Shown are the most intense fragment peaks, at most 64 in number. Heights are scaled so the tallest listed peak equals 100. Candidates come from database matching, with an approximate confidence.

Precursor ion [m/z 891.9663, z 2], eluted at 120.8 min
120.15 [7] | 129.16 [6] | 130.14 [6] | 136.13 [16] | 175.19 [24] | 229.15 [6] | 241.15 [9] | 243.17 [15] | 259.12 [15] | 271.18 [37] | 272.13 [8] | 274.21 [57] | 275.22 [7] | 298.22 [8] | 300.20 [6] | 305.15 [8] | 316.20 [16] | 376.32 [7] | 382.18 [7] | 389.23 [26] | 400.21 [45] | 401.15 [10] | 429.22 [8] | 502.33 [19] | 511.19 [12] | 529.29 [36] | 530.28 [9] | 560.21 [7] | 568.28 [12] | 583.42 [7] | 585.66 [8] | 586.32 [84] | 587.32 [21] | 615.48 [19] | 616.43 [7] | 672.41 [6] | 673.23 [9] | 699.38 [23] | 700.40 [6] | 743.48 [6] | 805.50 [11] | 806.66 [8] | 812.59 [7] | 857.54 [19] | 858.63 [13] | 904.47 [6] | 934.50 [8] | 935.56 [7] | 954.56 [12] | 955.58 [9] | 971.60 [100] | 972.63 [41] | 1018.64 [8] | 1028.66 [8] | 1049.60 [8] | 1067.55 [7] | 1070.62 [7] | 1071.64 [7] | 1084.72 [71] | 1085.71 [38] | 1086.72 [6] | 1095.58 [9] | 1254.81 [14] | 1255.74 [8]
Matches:
1. (fo)-EIEEGLINNQILDVR: very likely
Monoisotopic mass: 1781.9159 Da | Precursor error: +1.2 ppm | Precursor neutral mass: 1781.918 Da
Fragment assignments:
971.60  y8
586.32  b5
1084.72  y9
274.21  y2
400.21  b3
972.63  y8 iso1
1085.71  y9 iso1
271.18  b2
529.29  b4
389.23  y3
175.19  y1
699.38  b6
587.32  b5 iso1
857.54  y7
502.33  y4
615.48  y5
243.17  a2
1254.81  y11
858.63  y7 iso1
511.19  b4-H2O
954.56  y8-NH3
568.28  b5-H2O
401.15  b3 iso1
530.28  b4 iso1
955.58  y8-NH3 iso1
1255.74  y11 iso1
429.22  y7++
812.59  b7
616.43  y5 iso1
382.18  b3-H2O
1067.55  y9-NH3
130.14  a1
743.48  y6
700.40  b6 iso1

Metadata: The peptides come from proteins digested with trypsin. MS instrument: Orbitrap Fusion | fragmentation: HCD. Fragments were measured at unit resolution, so match them within 0.5 m/z.